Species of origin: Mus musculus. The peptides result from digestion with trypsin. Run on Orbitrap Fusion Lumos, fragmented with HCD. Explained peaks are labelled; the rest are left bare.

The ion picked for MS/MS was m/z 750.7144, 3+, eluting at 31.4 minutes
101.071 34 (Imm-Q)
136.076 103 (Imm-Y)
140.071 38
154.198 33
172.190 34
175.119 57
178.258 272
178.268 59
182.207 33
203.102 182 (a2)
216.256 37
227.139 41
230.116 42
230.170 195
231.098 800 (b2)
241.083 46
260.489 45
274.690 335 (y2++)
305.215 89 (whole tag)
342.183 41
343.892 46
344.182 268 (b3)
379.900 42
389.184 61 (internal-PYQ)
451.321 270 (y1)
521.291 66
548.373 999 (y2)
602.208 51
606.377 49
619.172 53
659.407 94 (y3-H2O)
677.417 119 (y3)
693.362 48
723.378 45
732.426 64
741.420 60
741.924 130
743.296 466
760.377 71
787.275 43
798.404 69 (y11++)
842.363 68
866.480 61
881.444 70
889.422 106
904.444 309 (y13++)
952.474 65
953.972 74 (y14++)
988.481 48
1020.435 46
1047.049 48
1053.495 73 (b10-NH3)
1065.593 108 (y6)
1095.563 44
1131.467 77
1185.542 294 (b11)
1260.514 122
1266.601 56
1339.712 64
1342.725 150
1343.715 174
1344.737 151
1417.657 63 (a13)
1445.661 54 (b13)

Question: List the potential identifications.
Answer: TEIVPDRDGSDPYQEPK[TMTpro]
Conf.: 99%

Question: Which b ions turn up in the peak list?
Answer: b2, b3, b11 and b13.

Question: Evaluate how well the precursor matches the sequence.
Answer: The theoretical value, m/z 750.7118, yields a relative error of +3.4 ppm.

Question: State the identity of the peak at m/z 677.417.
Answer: It is y3 at m/z 677.417: the last 3 residues (EPK), charge 1+.